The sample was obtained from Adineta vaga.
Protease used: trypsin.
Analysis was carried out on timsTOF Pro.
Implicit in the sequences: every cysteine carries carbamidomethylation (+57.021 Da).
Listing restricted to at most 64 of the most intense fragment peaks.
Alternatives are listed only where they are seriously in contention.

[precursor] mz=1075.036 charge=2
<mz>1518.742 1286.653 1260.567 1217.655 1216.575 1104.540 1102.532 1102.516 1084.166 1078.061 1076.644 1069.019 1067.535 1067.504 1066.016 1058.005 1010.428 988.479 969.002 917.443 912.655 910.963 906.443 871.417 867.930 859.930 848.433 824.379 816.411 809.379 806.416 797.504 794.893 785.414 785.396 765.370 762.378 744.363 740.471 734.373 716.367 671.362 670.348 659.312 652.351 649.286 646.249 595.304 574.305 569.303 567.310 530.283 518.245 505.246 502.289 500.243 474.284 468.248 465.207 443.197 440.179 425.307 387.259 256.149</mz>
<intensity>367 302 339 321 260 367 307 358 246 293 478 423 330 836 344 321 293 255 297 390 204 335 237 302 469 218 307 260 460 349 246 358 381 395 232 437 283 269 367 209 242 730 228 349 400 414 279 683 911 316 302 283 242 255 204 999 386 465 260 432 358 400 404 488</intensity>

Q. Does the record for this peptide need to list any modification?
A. No, none.

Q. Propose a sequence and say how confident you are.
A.
#1 ESLTSLMTALNSTEPHYVR (confident, 99%)

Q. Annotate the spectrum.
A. 500.243 = b5-H2O, 574.305 = y4, 671.362 = y5, 816.411 = y14++, 1518.742 = y13, 1066.016 = precursor-H2O++, 1102.532 = y9, 1286.653 = y11, 762.378 = b7, 744.363 = b7-H2O, 465.207 = internal TEPH, 988.479 = y8, 518.245 = b5, 859.930 = y15++, 734.373 = a7

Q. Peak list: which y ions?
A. y4, y5, y8, y9, y11, y13, y14 and y15.

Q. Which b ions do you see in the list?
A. b5 and b7.

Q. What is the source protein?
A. Myosin V-like protein (D4NWD9), residues 629 to 647.

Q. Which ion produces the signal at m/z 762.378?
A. The peak at m/z 762.378 comes from b7, that is, the first 7 residues (ESLTSLM), charge 1+.